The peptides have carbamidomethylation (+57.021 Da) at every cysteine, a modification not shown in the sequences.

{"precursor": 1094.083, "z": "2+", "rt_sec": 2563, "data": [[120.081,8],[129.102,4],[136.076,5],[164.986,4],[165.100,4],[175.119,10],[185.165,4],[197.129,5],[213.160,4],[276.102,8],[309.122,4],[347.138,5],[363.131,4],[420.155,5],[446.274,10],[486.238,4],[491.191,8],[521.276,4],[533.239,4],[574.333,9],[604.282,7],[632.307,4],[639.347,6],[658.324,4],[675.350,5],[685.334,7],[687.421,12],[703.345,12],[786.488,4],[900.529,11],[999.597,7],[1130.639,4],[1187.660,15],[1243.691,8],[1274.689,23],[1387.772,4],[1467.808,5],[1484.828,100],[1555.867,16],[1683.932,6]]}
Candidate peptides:
1) VLGSM(+15.99)QAPISGMVNVLQGTIR (firm)
Calculated mass: 2186.1551 Da
Precursor neutral mass: 2186.151 Da
Order taken from the database: V1-L2, G3-M5, G18-I20
Peaks accounted for:
175.119 → y1
446.274 → y4
574.333 → y5
687.421 → y6
786.488 → y7
900.529 → y8
999.597 → y9
1130.639 → y10
1187.660 → y11
1274.689 → y12
1387.772 → y13
1484.828 → y14
1555.867 → y15
1683.932 → y16
213.160 → b2
632.307 → b6
703.345 → b7
1467.808 → y14-NH3
486.238 → b5-H2O
639.347 → b7-CH4SO
685.334 → b7-H2O
185.165 → a2
675.350 → a7
276.102 → int. M(+15.99)Q
347.138 → int. M(+15.99)QA
363.131 → int. SM(+15.99)Q
420.155 → int. GSM(+15.99)Q

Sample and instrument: Protein cleavage by trypsin. Fragment spectra were generated by HCD and measured on Q Exactive HF.